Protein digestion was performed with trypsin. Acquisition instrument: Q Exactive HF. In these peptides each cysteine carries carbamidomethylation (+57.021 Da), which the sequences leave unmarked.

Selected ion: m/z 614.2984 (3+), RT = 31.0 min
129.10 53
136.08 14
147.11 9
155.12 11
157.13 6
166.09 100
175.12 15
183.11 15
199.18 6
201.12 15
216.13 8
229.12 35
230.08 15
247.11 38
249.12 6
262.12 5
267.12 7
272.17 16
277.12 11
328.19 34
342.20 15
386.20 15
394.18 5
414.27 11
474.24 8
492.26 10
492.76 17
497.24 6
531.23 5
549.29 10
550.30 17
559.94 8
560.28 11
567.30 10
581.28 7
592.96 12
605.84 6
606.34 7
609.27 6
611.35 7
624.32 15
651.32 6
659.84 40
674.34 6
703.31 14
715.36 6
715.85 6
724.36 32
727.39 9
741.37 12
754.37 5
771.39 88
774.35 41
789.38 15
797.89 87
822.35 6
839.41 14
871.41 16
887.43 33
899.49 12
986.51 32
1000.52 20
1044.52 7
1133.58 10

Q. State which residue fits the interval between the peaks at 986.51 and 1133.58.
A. A difference of 147.07 is observed; it matches phenylalanine (F), residue mass 147.07.

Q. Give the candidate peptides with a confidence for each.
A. VM[Oxidation]FEANFSKPNCKPR - 0.99

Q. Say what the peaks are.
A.
y1+: 175.12
y2+: 272.17
y5+: 674.34
y6+: 771.39
y6++: 386.20
y7+: 899.49
y8+: 986.51
y9+: 1133.58
y9++: 567.30
y10++: 624.32
y11++: 659.84
y12++: 724.36
y13++: 797.89
y14++: 871.41
y14+++: 581.28
b2+: 247.11
b3+: 394.18
y11-NH3++: 651.32
y12-H2O++: 715.36
y12-NH3++: 715.85
y13-NH3++: 789.38
y14-CH4SO++: 839.41
b2-CH4SO+: 183.11
precursor-CH4SO+++: 592.96
int SK: 216.13
int FE-CO: 249.12
int NF: 262.12
int FE: 277.12
Likely interfering peptide: VEIIANDQGNR (2+, m/z 614.82): b2+ 229.12, b3+ 342.20, y4+ 474.24, y6+ 703.31, y7+ 774.35, y8+ 887.43, y9+ 1000.52